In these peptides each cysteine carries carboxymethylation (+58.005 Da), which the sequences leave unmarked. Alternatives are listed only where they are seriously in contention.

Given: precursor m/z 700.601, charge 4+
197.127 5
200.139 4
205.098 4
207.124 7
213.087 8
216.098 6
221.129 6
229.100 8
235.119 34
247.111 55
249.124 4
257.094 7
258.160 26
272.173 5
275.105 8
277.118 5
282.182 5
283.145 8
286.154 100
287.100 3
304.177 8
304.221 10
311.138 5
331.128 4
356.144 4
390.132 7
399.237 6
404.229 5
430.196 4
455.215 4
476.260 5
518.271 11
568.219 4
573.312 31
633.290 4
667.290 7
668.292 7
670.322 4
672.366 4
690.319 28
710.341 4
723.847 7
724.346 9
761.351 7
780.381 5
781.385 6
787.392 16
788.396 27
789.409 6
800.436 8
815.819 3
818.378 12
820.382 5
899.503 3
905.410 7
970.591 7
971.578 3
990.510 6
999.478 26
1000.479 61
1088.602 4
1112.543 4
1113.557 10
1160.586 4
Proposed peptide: CLDPVPHPINFGGPHNFVQVPGFPR, probability 0.90
Modified residues: only the fixed ones
Explained intensity: 27%
Observed mass: 2798.375 Da
Stretches of unproven order: C1-L2, P4-H7, P8-F17, Q19-V20, G22-F23, P24-R25
Ion assignments: b18^2+ 1000.479, a2 247.111, y5 573.312, y7 800.436, b2 275.105, b3 390.132, b2-H2O 257.094, y18^2+ 990.510, y2 272.173, y4 476.260, y8 899.503

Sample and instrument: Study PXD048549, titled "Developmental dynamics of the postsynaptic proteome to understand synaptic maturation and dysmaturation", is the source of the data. The study's record names Callithrix jacchus and Mus musculus. Sample details: health: normal; time: adult; extract: postsynaptic density fraction. Digestion enzyme: trypsin. Recorded with HCD fragmentation (instrument: Q Exactive HF-X).